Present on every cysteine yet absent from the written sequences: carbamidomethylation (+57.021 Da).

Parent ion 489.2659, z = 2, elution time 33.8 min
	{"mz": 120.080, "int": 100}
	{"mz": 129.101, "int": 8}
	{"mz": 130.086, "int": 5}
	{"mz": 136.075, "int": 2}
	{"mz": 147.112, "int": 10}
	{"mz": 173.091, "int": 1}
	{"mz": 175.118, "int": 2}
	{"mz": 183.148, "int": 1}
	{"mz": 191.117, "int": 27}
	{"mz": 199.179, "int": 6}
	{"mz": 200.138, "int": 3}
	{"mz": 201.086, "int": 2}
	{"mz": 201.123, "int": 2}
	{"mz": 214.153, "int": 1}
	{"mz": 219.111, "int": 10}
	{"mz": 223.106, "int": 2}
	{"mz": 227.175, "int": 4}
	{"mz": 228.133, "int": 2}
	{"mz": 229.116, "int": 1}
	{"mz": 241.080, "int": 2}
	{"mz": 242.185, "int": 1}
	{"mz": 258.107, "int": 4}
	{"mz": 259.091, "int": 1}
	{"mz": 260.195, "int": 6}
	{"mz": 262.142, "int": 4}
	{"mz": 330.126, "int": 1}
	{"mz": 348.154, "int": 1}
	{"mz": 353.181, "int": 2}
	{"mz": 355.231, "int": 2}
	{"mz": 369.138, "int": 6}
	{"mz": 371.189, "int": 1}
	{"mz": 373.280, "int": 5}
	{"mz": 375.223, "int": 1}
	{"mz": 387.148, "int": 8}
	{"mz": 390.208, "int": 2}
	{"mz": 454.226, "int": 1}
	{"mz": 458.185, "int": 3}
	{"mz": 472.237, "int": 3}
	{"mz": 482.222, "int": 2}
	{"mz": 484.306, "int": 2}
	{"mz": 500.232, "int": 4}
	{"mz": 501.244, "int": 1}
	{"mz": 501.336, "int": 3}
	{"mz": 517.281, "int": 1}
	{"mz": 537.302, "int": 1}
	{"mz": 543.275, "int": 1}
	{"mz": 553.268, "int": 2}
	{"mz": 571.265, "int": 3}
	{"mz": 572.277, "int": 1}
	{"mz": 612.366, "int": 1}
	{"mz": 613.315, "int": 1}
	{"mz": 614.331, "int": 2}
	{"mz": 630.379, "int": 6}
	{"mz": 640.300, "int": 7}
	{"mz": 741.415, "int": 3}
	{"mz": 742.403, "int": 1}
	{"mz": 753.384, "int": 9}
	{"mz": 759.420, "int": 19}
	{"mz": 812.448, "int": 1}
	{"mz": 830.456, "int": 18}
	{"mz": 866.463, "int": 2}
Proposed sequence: FAEEQLLK (0.99)
Modified residues: none | Monoisotopic mass: 976.5229 Da | Precursor error: -5.8 ppm | Matched intensity: 81% | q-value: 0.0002 | Protein: G patch domain-containing protein 4 (GPATCH4, Q5T3I0) | Protein positions: 14-21 | Protein's organism: Homo sapiens | Order not fixed by the main ion series: none
Peaks accounted for: 120.080 [Imm-F], 129.101 [y1-H2O], 130.086 [y1-NH3], 147.112 [y1], 173.091 [int(AE-CO)], 191.117 [a2], 199.179 [int(LL-CO)], 201.086 [int(AE)], 219.111 [b2], 227.175 [int(LL)], 241.080 [int(EE-H2O)], 242.185 [y2-H2O], 258.107 [int(EQ)], 259.091 [int(EE)], 260.195 [y2], 330.126 [int(AEE)], 348.154 [b3], 353.181 [int(EQL-H2O)], 355.231 [int(QLL)], 369.138 [int(EEQ-H2O)], 371.189 [int(EQL)], 373.280 [y3], 387.148 [int(EEQ)], 458.185 [int(AEEQ)], 484.306 [y4-NH3], 500.232 [int(EEQL)], 501.336 [y4], 612.366 [y5-H2O], 630.379 [y5], 741.415 [y6-H2O], 759.420 [y6], 812.448 [y7-H2O], 830.456 [y7]

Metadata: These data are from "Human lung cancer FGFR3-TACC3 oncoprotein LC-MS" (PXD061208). Sample species: Homo sapiens. Conditions of this sample: strain: A549; material: cell lysate immunoprecipitate; extract: anti-FLAG immunoprecipitation. Proteins were digested with trypsin. Measured on Orbitrap Exploris 480 (HCD).